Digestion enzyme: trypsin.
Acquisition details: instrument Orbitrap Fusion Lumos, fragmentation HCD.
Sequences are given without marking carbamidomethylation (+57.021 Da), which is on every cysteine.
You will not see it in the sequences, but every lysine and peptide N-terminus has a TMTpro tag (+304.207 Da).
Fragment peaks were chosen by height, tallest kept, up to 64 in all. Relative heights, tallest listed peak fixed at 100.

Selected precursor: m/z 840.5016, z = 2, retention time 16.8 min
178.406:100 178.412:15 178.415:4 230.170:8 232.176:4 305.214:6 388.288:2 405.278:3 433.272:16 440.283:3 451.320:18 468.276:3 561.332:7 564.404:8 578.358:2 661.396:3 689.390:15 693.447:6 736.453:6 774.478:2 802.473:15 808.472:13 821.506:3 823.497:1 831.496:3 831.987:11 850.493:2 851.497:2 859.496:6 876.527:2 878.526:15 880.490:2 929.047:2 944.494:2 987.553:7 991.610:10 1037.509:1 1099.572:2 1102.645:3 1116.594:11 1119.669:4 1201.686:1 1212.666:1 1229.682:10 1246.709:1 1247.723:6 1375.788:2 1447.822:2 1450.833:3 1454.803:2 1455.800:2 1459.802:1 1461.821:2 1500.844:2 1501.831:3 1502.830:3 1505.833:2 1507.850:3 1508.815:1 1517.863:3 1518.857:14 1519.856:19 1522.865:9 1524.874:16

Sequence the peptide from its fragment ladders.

With m/z 840.5016 and charge 2+, the precursor has a neutral mass of 1678.989 Da.

Reading from the C-terminal end, the y series starts at water plus a proton (19.018):
y1 451.320: +432.302 = K(+304.21)
y2 564.404: +113.084 = L/I
y3 693.447: +129.043 = E
y4 821.506: +128.059 = Q
y5 878.526: +57.020 = G
y6 991.610: +113.084 = L/I
y7 1119.669: +128.059 = Q
y8 1247.723: +128.054 = Q
How far from the last y ion to MH+? 432.27 = Q with the terminal +304.21

The b ions, taken from the N-terminus, build up from a proton (1.007):
b1 433.272: +432.265 = Q with the terminal +304.21
b2 561.332: +128.060 = Q
b3 689.390: +128.058 = Q
b4 802.473: +113.083 = L/I
b5 859.496: +57.023 = G
b6 987.553: +128.057 = Q
b7 1116.594: +129.041 = E
b8 1229.682: +113.088 = L/I
Mass difference, last b ion to MH+ minus H2O: 432.30 = K(+304.21)

The peptide matched here is QQQLGQELK; its mass is calculated as 1678.986 Da. The steps do not tell L from I, so the letters chosen there are not shown by the ladders.

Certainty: firm, 99%
Fragment annotation:
305.21	intact tag
405.28	a1
433.27	b1
451.32	y1
561.33	b2
564.40	y2
661.40	a3
689.39	b3
693.45	y3
774.48	a4
802.47	b4
821.51	y4
831.50	p-H2O^2+
831.99	p-NH3^2+
859.50	b5
878.53	y5
987.55	b6
991.61	y6
1099.57	b7-NH3
1102.65	y7-NH3
1116.59	b7
1119.67	y7
1201.69	a8
1229.68	b8
1247.72	y8